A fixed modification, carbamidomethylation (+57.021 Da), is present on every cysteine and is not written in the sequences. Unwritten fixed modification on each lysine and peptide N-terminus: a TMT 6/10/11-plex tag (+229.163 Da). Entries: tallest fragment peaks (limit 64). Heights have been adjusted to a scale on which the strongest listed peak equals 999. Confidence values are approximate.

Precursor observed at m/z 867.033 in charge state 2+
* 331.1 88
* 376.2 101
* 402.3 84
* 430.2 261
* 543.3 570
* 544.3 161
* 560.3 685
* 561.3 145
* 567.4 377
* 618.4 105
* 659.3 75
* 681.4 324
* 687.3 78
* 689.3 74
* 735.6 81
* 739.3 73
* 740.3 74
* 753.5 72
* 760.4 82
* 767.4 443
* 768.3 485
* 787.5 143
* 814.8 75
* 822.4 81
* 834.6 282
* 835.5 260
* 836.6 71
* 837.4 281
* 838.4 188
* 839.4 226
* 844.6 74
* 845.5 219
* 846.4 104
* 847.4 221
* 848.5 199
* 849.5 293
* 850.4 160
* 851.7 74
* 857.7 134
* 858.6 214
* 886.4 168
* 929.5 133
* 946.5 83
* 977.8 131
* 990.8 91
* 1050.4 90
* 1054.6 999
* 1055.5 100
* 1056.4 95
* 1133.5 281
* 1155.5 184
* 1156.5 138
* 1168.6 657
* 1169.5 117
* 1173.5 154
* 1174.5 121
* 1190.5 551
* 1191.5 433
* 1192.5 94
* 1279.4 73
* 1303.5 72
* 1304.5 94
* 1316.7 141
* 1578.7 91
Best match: TVLPFVSTVPSK (confidence 99%)
Modified residues: only the fixed ones | Calculated monoisotopic mass: 1732.0541 Da | Explained intensity: 32% | Bond coverage: 9 of 11 | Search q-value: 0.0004 | Measured neutral mass: 1732.051 Da
Matched peaks:
- 331.1: b(1)
- 376.2: y(1)
- 402.3: a(2)
- 430.2: b(2)
- 543.3: b(3)
- 544.3: b(3) 13C
- 560.3: y(3)
- 561.3: y(3) 13C
- 659.3: y(4)
- 760.4: y(5)
- 787.5: b(5)
- 847.4: y(6)
- 886.4: b(6)
- 929.5: y(7)-NH3
- 946.5: y(7)
- 1173.5: b(9) or y(9)-NH3
- 1190.5: y(9)
- 1191.5: y(9) 13C

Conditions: The study's record names Homo sapiens and Bos taurus. Protein cleavage by trypsin. For these measurements the instrument was Orbitrap Fusion Lumos and fragmentation was done by CID. Expect fragment mass errors of up to 0.5 m/z.